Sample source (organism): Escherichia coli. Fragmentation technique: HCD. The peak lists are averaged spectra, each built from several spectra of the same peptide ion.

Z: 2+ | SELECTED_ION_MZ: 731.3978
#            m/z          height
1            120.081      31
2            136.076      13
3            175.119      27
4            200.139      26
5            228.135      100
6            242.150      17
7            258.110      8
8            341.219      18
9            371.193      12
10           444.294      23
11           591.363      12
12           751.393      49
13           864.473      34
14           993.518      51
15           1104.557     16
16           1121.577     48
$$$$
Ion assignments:
- y1 +R, 175.12
- y4 +GVL, 444.29
- y5 +F, 591.36
- y6 +C[Carbamidomethyl], 751.39
- y7 +L, 864.47
- y8 +E, 993.52
- y9 +Q, 1121.58
- b2 +[Carbamyl]-AL, 228.14
- b3 +L, 341.22
- y9-17, 1104.56
- a2, 200.14
- int(LQ), 242.15
- int(QE), 258.11
- int(LQE), 371.19
- imm. F, 120.08
Likeliest peptide: [Carbamyl]-ALLQELC[Carbamidomethyl]FGVLR (almost certain, 99%)
PTMs: carbamylation on the N-terminus and carbamidomethylation on C7; Formula: C65H108N18O18S; Matched intensity: 97%; From protein: Ribosomal RNA small subunit methyltransferase B (rsmB, P36929); Residues: 42-53; Species: Escherichia coli; Residues whose order the peaks leave open: A1-L2, G9-L11